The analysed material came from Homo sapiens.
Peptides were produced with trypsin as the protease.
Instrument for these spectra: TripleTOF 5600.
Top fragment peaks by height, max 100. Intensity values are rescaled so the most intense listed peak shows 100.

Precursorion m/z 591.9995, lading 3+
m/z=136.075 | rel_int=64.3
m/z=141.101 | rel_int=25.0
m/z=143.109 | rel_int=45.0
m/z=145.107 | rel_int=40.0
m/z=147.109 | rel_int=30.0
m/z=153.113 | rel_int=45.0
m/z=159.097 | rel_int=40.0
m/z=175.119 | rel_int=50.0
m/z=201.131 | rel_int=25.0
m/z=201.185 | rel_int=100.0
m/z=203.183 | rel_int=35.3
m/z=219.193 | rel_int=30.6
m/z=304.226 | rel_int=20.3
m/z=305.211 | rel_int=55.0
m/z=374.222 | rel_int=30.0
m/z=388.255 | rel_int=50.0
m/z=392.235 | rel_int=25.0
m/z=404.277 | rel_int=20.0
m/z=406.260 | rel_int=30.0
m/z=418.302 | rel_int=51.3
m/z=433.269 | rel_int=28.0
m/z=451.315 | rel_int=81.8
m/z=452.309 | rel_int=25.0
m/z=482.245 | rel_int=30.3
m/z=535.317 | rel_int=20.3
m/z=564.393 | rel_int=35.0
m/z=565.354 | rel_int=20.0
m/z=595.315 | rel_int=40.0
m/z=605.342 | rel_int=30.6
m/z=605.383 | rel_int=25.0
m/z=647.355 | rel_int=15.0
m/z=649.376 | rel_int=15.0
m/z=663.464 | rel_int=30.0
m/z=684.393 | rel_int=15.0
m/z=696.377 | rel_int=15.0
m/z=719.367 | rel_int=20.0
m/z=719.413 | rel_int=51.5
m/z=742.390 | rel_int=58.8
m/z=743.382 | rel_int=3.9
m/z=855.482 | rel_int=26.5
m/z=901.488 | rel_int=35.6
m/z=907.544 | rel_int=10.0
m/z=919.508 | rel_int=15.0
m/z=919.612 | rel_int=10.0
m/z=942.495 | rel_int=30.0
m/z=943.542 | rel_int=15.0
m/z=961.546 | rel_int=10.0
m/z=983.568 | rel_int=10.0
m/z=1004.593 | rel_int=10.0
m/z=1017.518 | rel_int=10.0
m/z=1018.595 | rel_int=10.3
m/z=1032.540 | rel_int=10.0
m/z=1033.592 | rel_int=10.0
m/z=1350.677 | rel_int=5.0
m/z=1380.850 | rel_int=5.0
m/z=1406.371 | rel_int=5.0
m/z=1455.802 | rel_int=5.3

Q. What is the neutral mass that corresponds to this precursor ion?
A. That works out to 1772.977 Da: (m/z − 1.00728) × 3.

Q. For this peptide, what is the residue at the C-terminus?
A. R (arginine).

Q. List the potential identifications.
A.
  [+304.2054]-TAQNLSIFLGSYR	very high, 99%

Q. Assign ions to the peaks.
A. 136.075 Imm-Y | 175.119 y1 | 305.211 whole tag | 406.260 b1 | 482.245 y4 | 595.315 y5 | 719.413 b4 | 742.390 y6 | 855.482 y7 | 901.488 b6-H2O | 919.508 b6 | 942.495 y8

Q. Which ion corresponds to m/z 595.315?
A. The m/z 595.315 peak is y5, meaning the last 5 residues (LGSYR), charge 1+.